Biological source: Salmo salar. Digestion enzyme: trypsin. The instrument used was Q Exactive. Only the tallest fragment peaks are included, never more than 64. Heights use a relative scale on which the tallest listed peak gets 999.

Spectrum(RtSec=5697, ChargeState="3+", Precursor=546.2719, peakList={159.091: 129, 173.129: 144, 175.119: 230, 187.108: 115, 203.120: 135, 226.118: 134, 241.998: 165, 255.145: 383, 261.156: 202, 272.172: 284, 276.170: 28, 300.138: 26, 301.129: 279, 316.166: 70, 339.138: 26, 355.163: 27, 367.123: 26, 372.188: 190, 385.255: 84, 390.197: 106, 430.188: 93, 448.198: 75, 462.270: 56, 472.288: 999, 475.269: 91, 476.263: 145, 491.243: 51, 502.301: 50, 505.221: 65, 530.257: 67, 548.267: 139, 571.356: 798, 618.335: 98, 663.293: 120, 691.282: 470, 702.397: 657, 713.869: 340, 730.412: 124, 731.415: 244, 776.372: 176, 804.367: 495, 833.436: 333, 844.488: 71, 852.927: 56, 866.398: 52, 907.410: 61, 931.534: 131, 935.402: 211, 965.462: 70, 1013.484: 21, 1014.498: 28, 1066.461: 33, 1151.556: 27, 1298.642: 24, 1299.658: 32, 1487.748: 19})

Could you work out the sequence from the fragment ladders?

Since the precursor at m/z 546.2719 has charge 3+, its neutral mass is 1635.794 Da.

Starting from water plus a proton (19.018), the y series reads from the C-terminus:
y1 175.119: +156.101 = R
y2 272.172: +97.053 = P
y3 385.255: +113.083 = L/I
y4 472.288: +87.033 = S
y5 571.356: +99.068 = V
y6 702.397: +131.041 = M
y7 833.436: +131.039 = M
Last y -> MH+ (whole peptide): 803.37 = a gap of unknown composition

b ladder (N-terminus first), start = proton (1.007):
b2 301.129: +300.122 = possibly H + Y, or N + W (order not shown)
b3 448.198: +147.069 = F
b4 505.221: +57.023 = G
b 691.282: +186.061 = possibly W, or A + D, or E + G (order not shown)
b 804.367: +113.085 = L/I
b 935.402: +131.035 = M

Combined: {300.122}FG{186.061}LMMVSLPR. These steps give only the mass of each gap. Mass does not tell L from I, so L stands for either.

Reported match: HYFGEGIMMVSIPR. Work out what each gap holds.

HY weighs 300.122, for the gap of 300.122.
EG weighs 186.064, for the gap of 186.061.
Total: 1635.790 Da calculated, 1635.794 Da from the precursor.

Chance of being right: 0.99
Assignments: y4+ 472.288, y5+ 571.356, y6+ 702.397, b7+ 804.367, b6+ 691.282, y2-NH3+ 255.145, y7+ 833.436, y2+ 272.172, b2+ 301.129, y1+ 175.119, b8+ 935.402, a7+ 776.372, a6+ 663.293, VS internal 187.108, b3-H2O+ 430.188, y3+ 385.255, b3+ 448.198, b4+ 505.221, a8+ 907.410